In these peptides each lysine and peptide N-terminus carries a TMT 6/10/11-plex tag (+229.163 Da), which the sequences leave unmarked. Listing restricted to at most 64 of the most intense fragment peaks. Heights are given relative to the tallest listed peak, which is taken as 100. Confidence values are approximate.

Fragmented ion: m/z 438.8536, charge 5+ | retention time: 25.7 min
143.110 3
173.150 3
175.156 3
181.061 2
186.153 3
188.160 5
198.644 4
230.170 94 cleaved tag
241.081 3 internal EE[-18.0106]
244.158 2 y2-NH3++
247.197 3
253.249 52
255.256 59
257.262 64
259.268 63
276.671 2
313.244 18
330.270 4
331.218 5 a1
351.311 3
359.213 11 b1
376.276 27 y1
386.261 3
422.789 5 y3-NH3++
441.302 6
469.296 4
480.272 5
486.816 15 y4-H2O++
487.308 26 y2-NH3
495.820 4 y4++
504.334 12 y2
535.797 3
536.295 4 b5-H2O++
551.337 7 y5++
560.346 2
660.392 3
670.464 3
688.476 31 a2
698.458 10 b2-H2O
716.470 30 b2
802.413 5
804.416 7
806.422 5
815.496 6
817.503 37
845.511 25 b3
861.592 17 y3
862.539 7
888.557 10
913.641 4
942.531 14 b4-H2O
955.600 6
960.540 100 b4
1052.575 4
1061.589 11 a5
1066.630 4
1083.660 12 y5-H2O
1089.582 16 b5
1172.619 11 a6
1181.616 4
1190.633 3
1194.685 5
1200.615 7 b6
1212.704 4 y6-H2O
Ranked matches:
  EKEDEE[-18.0106]EKQK (0.50)
  EKEDEEE[-18.0106]KQK (0.40)
These differ only in where the modification sits.
Observed mass: 2189.232 Da

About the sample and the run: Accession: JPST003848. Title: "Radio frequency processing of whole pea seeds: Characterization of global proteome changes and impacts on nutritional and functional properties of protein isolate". organism=Lathyrus oleraceus subsp. oleraceus. The sample: material: seed protein isolate. Digestion enzyme: trypsin. Instrument | Q Exactive.